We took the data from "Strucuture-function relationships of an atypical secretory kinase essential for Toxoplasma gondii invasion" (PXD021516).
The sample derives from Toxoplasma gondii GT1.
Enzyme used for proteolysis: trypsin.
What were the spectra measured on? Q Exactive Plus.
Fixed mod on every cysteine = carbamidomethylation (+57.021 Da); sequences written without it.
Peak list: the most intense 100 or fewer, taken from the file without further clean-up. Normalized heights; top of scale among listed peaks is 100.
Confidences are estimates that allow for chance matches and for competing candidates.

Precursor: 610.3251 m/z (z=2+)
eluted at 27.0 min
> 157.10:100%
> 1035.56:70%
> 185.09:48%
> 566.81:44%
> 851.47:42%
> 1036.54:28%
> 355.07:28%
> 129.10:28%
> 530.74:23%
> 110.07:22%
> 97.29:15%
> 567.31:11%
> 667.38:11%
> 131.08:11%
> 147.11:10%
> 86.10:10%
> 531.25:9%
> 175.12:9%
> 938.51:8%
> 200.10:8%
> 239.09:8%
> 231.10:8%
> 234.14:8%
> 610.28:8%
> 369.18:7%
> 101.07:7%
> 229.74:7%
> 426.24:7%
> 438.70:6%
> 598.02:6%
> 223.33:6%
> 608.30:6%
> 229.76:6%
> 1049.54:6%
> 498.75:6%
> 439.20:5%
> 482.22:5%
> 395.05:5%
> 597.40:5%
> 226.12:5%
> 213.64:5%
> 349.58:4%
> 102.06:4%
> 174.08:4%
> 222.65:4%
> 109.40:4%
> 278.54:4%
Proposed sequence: SPPSPSPLQGPR
Assignment confidence: near certain, 99%
Modifications: none
Chemical formula: C53H86N16O17
Theoretical neutral mass: 1218.6357 Da
Matched intensity: 54%
Protein: Transmembrane protein (TGGT1_220240, S7UH01)
Protein positions: 275-286
Taxon: Toxoplasma gondii
Measured neutral mass: 1218.636 Da
Peak labels:
- 157.10: a2
- 1035.56: y10
- 185.09: b2
- 566.81: y11^2
- 851.47: y8
- 567.31: y11^2 iso1
- 667.38: y6
- 86.10: imm. L/I
- 175.12: y1
- 938.51: y9
- 369.18: b4
- 101.07: imm. Q
- 426.24: y8^2